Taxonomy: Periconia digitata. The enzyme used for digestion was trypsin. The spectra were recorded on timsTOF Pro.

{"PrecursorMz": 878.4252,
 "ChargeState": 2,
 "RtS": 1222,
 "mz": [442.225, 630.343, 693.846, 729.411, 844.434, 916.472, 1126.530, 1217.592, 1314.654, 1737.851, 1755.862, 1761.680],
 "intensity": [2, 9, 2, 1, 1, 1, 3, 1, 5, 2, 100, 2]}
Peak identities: 630.343 y6 | 729.411 y7 +V | 844.434 y8 +D | 1217.592 y12 | 1314.654 y13 +P | 442.225 b5 | 1126.530 b12 | 1755.862 precursor
What it could be:
1. VGVDAPSSQADVPGTVEK (0.90)
Modifications: none; Precursor error: -18.7 ppm; Share of listed intensity explained: 95%; Bonds covered: 5 of 17; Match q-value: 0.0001; Source protein: Nuclear segregation protein (PDIGIT_LOCUS7696, A0A9W4UHY6); Residues: 399-416; Species: Periconia digitata; Order not shown by the fragments: V1-A5, S7-A10, P13-K18